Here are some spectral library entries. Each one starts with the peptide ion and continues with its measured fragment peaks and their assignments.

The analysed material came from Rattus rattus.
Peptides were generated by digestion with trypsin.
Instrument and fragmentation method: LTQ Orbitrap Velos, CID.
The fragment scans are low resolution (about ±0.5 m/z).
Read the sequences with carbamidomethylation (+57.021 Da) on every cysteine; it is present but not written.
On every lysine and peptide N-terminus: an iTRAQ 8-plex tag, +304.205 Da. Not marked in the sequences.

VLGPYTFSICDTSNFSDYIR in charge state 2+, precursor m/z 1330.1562
376.4 6 a1
404.4 33 b1
451.3 19 y3
452.2 5 y3 M+1
489.4 6 a2
517.4 28 b2
518.3 5 b2 M+1
574.4 24 b3
806.6 5 a5
834.6 15 b5
914.6 8 y7
917.7 8
935.7 7 b6
1001.5 11 y8
1002.6 6 y8 M+1
1054.7 6 a7
1058.6 4
1064.7 7 b7-H2O
1072.8 5
1082.6 13 b7
1083.8 6 b7 M+1
1084.7 6 y9-H2O
1102.6 100 y9
1103.6 47 y9 M+1
1104.7 8
1132.7 10
1151.6 8 b8-H2O
1169.7 9 b8
1199.6 4 y10-H2O
1200.7 4
1203.6 17
1217.6 18 y10
1218.6 7 y10 M+1
1242.7 5
1264.7 9 b9-H2O
1265.7 7
1266.8 9
1282.8 9 b9
1283.7 5 b9 M+1
1360.6 6 y11-NH3
1361.6 5 y11-NH3 M+1
1377.6 40 y11
1378.6 30 y11 M+1
1379.6 9
1419.7 5
1458.7 7
1490.7 10 y12
1491.6 8 y12 M+1
1529.8 5 a11
1557.7 44 b11
1558.8 30 b11 M+1
1559.8 12
1560.7 6
1577.7 38 y13
1578.7 31 y13 M+1
1579.7 11
1660.9 5
1724.8 24 y14
1725.8 27 y14 M+1
1726.7 9
1825.8 14 y15
1826.9 20
1827.9 7
1860.0 4 b14
ID confidence: 99%

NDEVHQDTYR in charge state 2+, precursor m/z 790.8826
418.4 6
419.3 29 b1
420.3 7 b1 M+1
439.3 68 y3
440.3 10 y3 M+1
517.4 5 b2-NH3
533.3 6
534.3 100 b2
535.3 14 b2 M+1
554.3 12 y4
604.1 5
613.3 12
663.4 47 b3
664.4 11 b3 M+1
665.5 9
681.0 7
682.4 28 y5
704.1 6
709.5 5
718.6 17
734.5 14 a4
745.5 5 b4-NH3
751.6 6
758.5 5
759.6 6
760.6 9
762.5 35 b4
763.5 11 b4 M+1
819.4 50 y6
820.5 18 y6 M+1
871.6 8
899.5 25 b5
900.5 9 b5 M+1
918.6 34 y7
919.6 14 y7 M+1
1027.6 11 b6
1029.6 23 y8-H2O
1030.6 11 y8-H2O M+1
1047.6 92 y8
1048.6 37 y8 M+1
1125.6 7 b7-NH3
1141.6 5
1142.6 58 b7
1143.6 25 b7 M+1
1162.6 25 y9
1163.6 15 y9 M+1
1258.6 6
1259.6 19
1260.5 6
1276.6 78
1277.6 39
1360.7 6
1362.6 10
1363.6 5
1416.6 6
1417.7 6
1418.7 6
1420.7 5
1434.6 6
1435.7 6
1436.7 6
1437.7 5
1438.7 6
1439.6 5
ID confidence: 99%

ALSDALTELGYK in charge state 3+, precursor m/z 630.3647
201.1 5
203.3 2
219.2 4
305.3 3
344.2 2
376.3 4 b1
381.9 3
383.3 2
393.1 2
438.4 11 b6++
450.5 3
451.4 47 y1
452.4 7 y1 M+1
470.4 2
479.9 31 b7-H2O++
489.1 18 b7++
508.4 3
530.4 2
531.4 2
544.4 89 b8-H2O++
553.2 12 b8++
553.8 5
564.5 3 y7++
565.6 2
579.5 2
596.5 3 y2-H2O
601.0 8 b9-H2O++
637.5 2
638.6 28 b10++
653.5 3 y3-H2O
670.5 6
671.5 100 y3
672.5 21 y3 M+1
690.9 2
691.5 4 b4
706.2 2
719.9 5 b11++
720.5 5
762.5 10 b5
763.5 3 b5 M+1
784.5 15 y4
785.5 5 y4 M+1
792.9 14
793.6 9
801.4 2
822.0 2
834.1 5
835.3 9
836.3 18
843.8 2
857.3 2
874.6 3
875.6 21 b6
876.7 7 b6 M+1
913.6 3 y5
958.6 6 b7-H2O
959.6 2 b7-H2O M+1
976.7 4 b7
977.7 2 b7 M+1
993.7 2
1087.6 3
1105.6 25 b8
1106.6 9 b8 M+1
1275.6 4 b10
ID confidence: 99%